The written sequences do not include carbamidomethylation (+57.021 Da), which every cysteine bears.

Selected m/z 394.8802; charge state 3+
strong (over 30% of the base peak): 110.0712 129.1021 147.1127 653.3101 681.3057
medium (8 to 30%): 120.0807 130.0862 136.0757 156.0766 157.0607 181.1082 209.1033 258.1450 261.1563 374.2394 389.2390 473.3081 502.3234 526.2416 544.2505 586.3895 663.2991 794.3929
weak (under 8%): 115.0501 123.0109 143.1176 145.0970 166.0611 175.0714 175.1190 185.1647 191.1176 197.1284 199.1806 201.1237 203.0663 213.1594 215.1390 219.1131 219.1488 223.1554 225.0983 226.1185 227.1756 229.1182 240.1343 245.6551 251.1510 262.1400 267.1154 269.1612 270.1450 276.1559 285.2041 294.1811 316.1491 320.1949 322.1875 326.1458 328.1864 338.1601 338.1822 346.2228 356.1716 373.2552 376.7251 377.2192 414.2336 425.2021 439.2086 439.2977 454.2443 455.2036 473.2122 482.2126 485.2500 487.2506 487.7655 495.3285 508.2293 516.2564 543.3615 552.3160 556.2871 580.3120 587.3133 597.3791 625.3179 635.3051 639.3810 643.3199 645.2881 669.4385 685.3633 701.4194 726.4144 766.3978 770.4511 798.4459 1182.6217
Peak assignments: 147.1127 [y1 +K], 276.1559 [y2 +E], 389.2390 [y3 +L], 502.3234 [y4 +I], 639.3810 [y5 +H], 320.1949 [y5^2+], 726.4144 [y6 +S], 414.2336 [y7^2+ +T], 487.7655 [y8^2+ +F], 209.1033 [b2 +HA], 356.1716 [b3 +F], 544.2505 [b5 +TS], 681.3057 [b6 +H], 794.3929 [b7 +I], 454.2443 [b8^2+ +L], 129.1021 [y1-H2O], 130.0862 [y1-NH3], 258.1450 [y2-H2O], 338.1601 [b3-H2O], 439.2086 [b4-H2O], 526.2416 [b5-H2O], 663.2991 [b6-H2O], 181.1082 [a2], 516.2564 [a5], 653.3101 [a6], 766.3978 [a7], 1182.6217 [parent], 191.1176 [int(AF-CO)], 199.1806 [int(IL-CO)], 219.1131 [int(AF)], 223.1554 [int(HI-CO)], 225.0983 [int(SH)], 227.1756 [int(IL)], 251.1510 [int(HI)], 326.1458 [int(TSH)], 338.1822 [int(SHI)], 473.2122 [int(FTSH)], 110.0712 [immonium H], 120.0807 [immonium F]
Top hit: HAFTSHILEK
Assignment confidence: almost certain
Elemental formula: C54H83N15O15
Error: -0.5 ppm
Intensity explained: 68%
Observed mass: 1181.619 Da
Order not shown by the fragments: H1-A2

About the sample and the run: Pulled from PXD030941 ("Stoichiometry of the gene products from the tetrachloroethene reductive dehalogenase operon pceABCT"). Proteolysis was carried out with trypsin. Acquired on Orbitrap Exploris 480.